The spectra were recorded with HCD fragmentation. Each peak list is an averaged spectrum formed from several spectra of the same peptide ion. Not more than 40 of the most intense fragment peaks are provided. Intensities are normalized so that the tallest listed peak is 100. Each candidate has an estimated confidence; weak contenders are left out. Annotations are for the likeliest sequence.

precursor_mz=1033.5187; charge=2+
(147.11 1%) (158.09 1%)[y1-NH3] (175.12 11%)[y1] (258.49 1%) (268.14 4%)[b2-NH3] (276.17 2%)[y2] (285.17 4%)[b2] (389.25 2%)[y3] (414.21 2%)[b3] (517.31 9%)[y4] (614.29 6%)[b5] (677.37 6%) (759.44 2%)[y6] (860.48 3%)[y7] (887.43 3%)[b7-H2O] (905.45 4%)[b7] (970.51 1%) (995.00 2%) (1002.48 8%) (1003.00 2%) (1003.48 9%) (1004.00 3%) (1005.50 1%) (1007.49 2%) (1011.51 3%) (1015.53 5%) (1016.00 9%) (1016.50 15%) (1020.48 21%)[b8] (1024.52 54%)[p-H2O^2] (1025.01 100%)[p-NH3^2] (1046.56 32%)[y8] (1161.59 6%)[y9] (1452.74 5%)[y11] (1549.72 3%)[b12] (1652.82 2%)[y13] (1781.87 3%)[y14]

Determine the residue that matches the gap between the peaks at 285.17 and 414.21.
Observed 129.04, residue mass 129.04, matched to glutamate (E).

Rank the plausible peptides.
{"QREAEYKDWTIEQITR": "99%"}